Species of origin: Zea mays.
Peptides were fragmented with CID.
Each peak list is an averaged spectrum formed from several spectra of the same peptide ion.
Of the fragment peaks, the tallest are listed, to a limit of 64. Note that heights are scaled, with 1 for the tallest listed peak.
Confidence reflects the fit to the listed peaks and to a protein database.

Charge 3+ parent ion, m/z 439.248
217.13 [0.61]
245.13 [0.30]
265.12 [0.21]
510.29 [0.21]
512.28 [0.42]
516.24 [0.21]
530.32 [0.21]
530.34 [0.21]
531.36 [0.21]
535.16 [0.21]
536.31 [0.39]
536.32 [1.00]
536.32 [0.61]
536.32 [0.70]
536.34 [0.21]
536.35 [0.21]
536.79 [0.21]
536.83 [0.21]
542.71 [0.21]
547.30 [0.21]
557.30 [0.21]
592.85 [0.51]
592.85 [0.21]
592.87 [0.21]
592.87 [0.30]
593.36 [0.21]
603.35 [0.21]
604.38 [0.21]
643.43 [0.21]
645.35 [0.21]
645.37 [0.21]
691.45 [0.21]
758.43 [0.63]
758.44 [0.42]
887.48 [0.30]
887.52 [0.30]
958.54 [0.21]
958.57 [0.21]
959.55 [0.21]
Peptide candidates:
1. MLLAELDKPASK	99%
Matched intensity: 28%
Bond coverage: 7 of 11
Residues the ladder does not order: K8-K12
Peak identities:
| m/z | ion |
|---|---|
| 217.13 | a2 |
| 592.85 | y11^2+ |
| 758.44 | y7 |
| 536.31 | y10^2+ |
| 245.13 | b2 |
| 887.48 | y8 |
| 530.32 | y5 |
| 645.37 | y6 |
| 958.54 | y9 |
| 959.55 | y9 M+1 |